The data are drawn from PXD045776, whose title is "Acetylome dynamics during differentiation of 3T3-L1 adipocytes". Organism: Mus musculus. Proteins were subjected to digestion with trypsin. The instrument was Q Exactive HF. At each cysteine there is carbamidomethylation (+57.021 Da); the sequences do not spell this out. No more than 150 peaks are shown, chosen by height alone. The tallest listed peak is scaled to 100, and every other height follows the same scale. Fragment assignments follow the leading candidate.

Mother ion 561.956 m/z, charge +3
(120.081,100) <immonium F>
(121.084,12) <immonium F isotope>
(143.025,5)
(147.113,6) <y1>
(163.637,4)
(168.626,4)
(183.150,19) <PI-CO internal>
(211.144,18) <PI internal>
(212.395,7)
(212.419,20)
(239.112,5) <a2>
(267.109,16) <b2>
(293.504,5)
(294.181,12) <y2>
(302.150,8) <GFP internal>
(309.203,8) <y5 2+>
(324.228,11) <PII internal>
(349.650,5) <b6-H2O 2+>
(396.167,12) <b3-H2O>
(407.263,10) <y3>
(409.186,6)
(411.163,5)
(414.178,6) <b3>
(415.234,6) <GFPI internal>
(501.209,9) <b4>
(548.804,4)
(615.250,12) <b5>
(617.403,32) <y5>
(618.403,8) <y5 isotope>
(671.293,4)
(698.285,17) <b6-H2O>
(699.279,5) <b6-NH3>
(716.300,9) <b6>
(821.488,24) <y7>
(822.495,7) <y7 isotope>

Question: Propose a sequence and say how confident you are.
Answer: HEFSNTFGFPIIFK (confidence 99%)